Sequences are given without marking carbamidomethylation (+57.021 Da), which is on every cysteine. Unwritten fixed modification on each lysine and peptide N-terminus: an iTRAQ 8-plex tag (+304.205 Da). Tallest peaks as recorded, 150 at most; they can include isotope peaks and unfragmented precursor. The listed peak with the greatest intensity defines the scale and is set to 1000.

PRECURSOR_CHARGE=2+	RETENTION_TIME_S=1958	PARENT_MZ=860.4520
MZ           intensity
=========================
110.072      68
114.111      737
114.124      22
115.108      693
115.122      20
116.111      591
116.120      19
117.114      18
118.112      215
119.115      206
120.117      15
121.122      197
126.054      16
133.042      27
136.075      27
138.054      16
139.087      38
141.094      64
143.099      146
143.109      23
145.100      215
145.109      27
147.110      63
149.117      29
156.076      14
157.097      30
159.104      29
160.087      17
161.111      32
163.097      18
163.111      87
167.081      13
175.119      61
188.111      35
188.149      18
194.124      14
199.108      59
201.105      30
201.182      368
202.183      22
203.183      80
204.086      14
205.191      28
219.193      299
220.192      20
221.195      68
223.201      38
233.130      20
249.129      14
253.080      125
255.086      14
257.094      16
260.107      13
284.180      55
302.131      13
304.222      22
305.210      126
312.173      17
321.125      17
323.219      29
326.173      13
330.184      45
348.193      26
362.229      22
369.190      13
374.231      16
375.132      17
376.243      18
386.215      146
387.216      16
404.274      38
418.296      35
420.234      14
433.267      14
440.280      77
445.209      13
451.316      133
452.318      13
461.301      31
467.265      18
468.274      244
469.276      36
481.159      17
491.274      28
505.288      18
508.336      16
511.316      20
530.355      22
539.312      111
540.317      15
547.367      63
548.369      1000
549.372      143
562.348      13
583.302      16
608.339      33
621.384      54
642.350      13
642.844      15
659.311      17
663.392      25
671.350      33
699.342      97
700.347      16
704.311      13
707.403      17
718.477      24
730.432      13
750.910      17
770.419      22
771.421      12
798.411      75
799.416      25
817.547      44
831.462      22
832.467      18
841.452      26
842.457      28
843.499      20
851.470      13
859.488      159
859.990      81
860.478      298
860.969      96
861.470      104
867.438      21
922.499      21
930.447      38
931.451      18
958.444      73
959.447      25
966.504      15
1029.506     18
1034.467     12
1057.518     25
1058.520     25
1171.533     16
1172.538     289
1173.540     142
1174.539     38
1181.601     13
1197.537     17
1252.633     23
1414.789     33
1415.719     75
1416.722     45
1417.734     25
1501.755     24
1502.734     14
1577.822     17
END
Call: YACVCVDPK
ID confidence: very high
PTMs: only the fixed ones
Formula: C61[13C]14H122N18[15N]2O21S2
Error: -2.9 ppm
Matched intensity: 55%
Backbone bonds with an ion: 8 of 8
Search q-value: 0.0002
Taxon: Penaeus vannamei
Neutral mass: 1718.889 Da
Specificity: one end was not made by the enzyme
Order not fixed by the main ion series: none
Peak assignments: 548.369 y(2), 114.111 reporter, 115.108 reporter, 116.111 reporter, 1172.538 b(7), 468.274 b(1), 118.112 reporter, 119.115 reporter, 121.122 reporter, 549.372 y(2) isotope, 1173.540 b(7) isotope, 451.316 y(1), 305.210 intact tag, 539.312 b(2), 699.342 b(3), 440.280 a(1), 798.411 b(4), 958.444 b(5), 1174.539 b(7) 2nd isotope, 930.447 a(5), 469.276 b(1) isotope, 671.350 a(3), 133.042 C(cam) immonium, 136.075 Y immonium, 959.447 b(5) isotope, 1057.518 b(6), 1058.520 b(6) isotope, 799.416 b(4) isotope, 663.392 y(3), 1252.633 y(8), 770.419 a(4), 922.499 y(5), 511.316 a(2), 115.122 reporter, 116.120 reporter, 117.114 reporter, 931.451 a(5) isotope, 375.132 int(CVD), 700.347 b(3) isotope, 540.317 b(2) isotope, 120.117 reporter, 452.318 y(1) isotope, 1181.601 y(7), 771.421 a(4) isotope

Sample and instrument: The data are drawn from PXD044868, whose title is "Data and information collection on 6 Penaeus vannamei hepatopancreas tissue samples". In terms of species, the sample is from Penaeus vannamei. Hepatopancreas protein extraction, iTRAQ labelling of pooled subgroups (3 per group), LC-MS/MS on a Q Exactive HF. The sample: material: hepatopancreas; treatment: white spot syndrome virus infection; time: 12 h post infection. Digested with trypsin. Note that the instrument was Q Exactive HF.